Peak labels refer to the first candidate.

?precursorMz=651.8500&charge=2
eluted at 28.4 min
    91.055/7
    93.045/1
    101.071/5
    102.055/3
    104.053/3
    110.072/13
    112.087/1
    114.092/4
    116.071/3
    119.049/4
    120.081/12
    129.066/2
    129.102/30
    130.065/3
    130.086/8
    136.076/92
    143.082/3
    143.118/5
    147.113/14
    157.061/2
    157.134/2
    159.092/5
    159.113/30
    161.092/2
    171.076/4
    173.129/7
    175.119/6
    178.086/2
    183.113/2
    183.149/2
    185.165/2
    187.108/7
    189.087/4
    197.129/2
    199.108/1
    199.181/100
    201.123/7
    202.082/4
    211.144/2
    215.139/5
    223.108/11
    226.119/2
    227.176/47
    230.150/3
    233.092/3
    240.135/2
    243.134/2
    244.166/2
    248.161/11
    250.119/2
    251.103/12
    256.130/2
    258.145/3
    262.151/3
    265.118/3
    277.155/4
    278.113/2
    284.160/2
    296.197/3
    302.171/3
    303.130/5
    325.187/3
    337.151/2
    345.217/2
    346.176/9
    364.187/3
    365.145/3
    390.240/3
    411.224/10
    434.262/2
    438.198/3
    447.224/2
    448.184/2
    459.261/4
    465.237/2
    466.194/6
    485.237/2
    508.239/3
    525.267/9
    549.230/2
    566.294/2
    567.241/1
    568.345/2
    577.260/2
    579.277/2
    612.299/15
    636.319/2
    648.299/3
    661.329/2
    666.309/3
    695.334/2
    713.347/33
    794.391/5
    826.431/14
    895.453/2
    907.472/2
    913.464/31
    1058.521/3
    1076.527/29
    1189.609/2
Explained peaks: a2 = 199.181, immonium Y = 136.076, b2 = 227.176, y6 = 713.347, y8 = 913.464, y1-H2O = 129.102, y9 = 1076.527, y5 = 612.299, y1 = 147.113, y7 = 826.431, internal-YS = 251.103, y2 = 248.161, internal-YS-CO = 223.108, y3 = 411.224, y4 = 525.267, internal-LYS-H2O = 346.176, y1-NH3 = 130.086, internal-SI = 201.123, internal-SI-CO = 173.129, internal-TSNY = 466.194, internal-TSN = 303.130, internal-IT = 215.139, internal-TS-H2O = 171.076, internal-SN = 202.082, b4-H2O = 459.261, internal-LY = 277.155, internal-TS = 189.087, internal-LYS = 364.187, internal-YS-H2O = 233.092, internal-YT = 265.118, y2-H2O = 230.150, y4-NH3 = 508.239, y9-H2O = 1058.521, internal-SNY = 365.145, internal-SIT = 302.171, b3 = 390.240, internal-NY-CO = 250.119, internal-NY = 278.113, internal-SIT-H2O = 284.160, y10 = 1189.609, internal-IT-H2O = 197.129, y8-H2O = 895.453, internal-TS-CO = 161.092, y6-H2O = 695.334, internal-SI-H2O = 183.113, internal-YSIT = 465.237
Top candidate: LLYSITSNYTK (secure, 99%)
Calculated monoisotopic mass: 1301.6867 Da
Bond coverage: 10 of 10
Protein: BRIX domain, putative (PF3D7_0819100, Q8IB26)
Position in protein: 113-123
Taxon: Plasmodium falciparum
Neutral mass: 1301.685 Da
Residues the ladder does not order: none

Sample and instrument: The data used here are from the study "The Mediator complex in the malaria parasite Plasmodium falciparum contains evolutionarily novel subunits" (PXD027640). Organism: Plasmodium falciparum 3D7. The study asks whether Plasmodium falciparum has a Mediator complex. It identifies interaction partners of the conserved Mediator subunit PfMed31 by co-immunoprecipitation of HA-tagged PfMed31 from parasites, followed by mass spectrometry. Only one pull-down run is deposited. Enzymatic digestion was performed using trypsin. The instrument was Q Exactive.